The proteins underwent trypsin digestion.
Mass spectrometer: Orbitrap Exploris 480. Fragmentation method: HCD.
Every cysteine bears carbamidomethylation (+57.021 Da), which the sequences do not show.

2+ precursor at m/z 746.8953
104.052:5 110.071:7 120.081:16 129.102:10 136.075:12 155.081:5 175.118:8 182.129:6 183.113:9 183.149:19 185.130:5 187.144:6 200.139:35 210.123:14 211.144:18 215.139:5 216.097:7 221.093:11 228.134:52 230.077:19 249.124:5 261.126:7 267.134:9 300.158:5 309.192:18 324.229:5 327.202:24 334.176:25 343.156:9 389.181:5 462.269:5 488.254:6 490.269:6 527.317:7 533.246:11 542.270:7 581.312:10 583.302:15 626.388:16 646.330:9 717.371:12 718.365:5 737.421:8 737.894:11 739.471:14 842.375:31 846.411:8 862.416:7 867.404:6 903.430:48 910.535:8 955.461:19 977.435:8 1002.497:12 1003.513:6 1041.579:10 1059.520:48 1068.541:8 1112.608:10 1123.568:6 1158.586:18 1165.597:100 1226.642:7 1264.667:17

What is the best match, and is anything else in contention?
{"KVDALVIGGGMANTF": "near certain, 99%"}

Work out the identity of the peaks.
- 211.144: b2-NH3
- 120.081: Imm-F
- 626.388: b6
- 739.471: b7
- 737.894: prec-H2O++
- 1041.579: b11
- 1112.608: b12
- 267.134: y2
- 910.535: b10
- 527.317: b5
- 1226.642: b13
- 867.404: y9
- 104.052: Imm-M
- 249.124: y2-H2O

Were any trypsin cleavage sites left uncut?
The sequence shows 1: after K1.

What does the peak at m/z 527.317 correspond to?
That peak, m/z 527.317, is b5: the first 5 residues (KVDAL), charge 1+.

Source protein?
Phosphoglycerate kinase (pgk, Q1MC31, Rhizobium johnstonii), residues 213 to 227; number of other genes with the same peptide: 1.

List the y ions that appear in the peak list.
y2 and y9.